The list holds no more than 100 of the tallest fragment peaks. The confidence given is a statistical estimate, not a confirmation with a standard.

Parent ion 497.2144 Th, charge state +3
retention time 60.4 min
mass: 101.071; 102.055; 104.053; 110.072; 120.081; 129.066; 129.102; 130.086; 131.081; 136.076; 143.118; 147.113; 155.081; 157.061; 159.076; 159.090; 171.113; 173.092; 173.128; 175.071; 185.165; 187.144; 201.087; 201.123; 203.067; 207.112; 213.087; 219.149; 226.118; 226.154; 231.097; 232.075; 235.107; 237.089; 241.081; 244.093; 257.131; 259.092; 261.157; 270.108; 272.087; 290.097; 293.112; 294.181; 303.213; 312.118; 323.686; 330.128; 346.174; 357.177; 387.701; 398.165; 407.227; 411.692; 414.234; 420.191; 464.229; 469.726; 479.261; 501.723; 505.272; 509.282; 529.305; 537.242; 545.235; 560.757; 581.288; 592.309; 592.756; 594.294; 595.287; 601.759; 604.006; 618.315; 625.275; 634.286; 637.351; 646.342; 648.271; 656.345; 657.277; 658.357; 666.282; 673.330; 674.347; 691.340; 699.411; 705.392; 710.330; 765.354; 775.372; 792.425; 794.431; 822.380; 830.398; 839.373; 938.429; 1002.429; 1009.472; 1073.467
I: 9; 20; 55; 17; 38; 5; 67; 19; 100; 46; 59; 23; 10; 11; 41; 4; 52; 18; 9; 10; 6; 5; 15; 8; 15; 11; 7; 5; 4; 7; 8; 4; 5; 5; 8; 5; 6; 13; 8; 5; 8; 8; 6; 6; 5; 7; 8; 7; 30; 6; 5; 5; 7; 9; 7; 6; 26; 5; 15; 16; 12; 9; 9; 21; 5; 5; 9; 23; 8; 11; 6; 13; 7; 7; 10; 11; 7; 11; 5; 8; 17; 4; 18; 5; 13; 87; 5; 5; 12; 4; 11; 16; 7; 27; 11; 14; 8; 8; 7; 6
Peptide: SAEEAYEEM(ox)MRK
Confidence: tentative
Other possibilities: SAEEAYEEMM(ox)RK, tentative
The peaks do not settle the modification site.
Neutral mass: 1488.621 Da
Fragment annotation, taking the likeliest candidate: immonium E (102.055); immonium M (104.053); y1-H2O (129.102); y1-NH3 (130.086); a2 (131.081); immonium Y (136.076); y1 (147.113); b2 (159.076); b3-H2O (270.108); y2 (303.213); int. AEE-H2O (312.118); int. AEE (330.128); y6++ (420.191); y7-CH4SO++ (469.726); y7++ (501.723); y8++ (537.242); y4 (581.288); y9-H2O++ (592.756); y9++ (601.759); y10-CH4SO++ (634.286); y10-H2O++ (657.277); y10++ (666.282); y5 (710.330); y6-CH4SO (775.372); y6 (839.373); y7 (1002.429); y8-CH4SO (1009.472); y8 (1073.467)

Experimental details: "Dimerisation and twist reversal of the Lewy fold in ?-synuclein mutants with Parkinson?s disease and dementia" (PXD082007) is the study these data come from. The material is from Homo sapiens. Sample conditions: material: brain; extract: sarkosyl-insoluble fraction; method: label-free LC-MS/MS, Q Exactive Plus. The protease here was trypsin. Fragmentation was carried out by HCD.